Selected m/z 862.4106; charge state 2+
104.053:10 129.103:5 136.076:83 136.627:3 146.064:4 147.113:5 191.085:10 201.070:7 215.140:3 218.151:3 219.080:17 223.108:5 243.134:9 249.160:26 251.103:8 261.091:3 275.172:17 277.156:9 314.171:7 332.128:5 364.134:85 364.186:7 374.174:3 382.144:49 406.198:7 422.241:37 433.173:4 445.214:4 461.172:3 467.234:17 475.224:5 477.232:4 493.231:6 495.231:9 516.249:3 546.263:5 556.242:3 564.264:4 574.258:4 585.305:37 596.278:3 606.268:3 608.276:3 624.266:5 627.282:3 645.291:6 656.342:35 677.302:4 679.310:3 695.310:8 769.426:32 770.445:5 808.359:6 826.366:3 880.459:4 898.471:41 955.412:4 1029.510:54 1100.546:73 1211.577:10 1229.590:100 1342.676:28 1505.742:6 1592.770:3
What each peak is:
104.053: imm M
129.103: y1-H2O
136.076: imm Y
147.113: y1
191.085: a2
201.070: b2-H2O
215.140: int. IE-CO
218.151: y2
219.080: b2
223.108: int. SY-CO
243.134: int. IE
249.160: int. YI-CO
251.103: int. SY
261.091: int. ME
275.172: y3
277.156: int. YI
314.171: int. IEA
332.128: int. EAM
364.134: b3-H2O
364.186: int. SYI
374.174: int. MEL
382.144: b3
406.198: int. YIE
422.241: y4
445.214: int. IEAM
461.172: int. EAME
467.234: a4
493.231: int. SYIE
495.231: b4
585.305: y5
596.278: a5
624.266: b5
656.342: y6
677.302: b6-H2O
695.310: b6
769.426: y7
880.459: y8-H2O
898.471: y8
1029.510: y9
1100.546: y10
1211.577: y11-H2O
1229.590: y11
1342.676: y12
1505.742: y13
1592.770: y14
Peptide candidates:
* MSYIEAMELAYFGAK	0.99
PTMs: none | Molecular formula: C79H118N16O23S2 | Calculated mass: 1722.7997 Da | Error: +4.0 ppm | Backbone bonds with an ion: 14 of 14 | Protein: Aspartokinase (lysC, Q6LYH4) | Location: 252-266 | Protein's organism: Methanococcus maripaludis | Observed mass: 1722.807 Da | Stretches of unproven order: none

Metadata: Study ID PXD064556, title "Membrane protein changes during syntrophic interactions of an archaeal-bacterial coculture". The study covers Nitratidesulfovibrio vulgaris str. Hildenborough and Methanococcus maripaludis S2. Sample conditions: treatment: monoculture; material: whole cells; medium: CCMA medium, anaerobic, 37 °C; time: stationary phase. Digested with trypsin. Data were collected with HCD fragmentation on Orbitrap Exploris 480.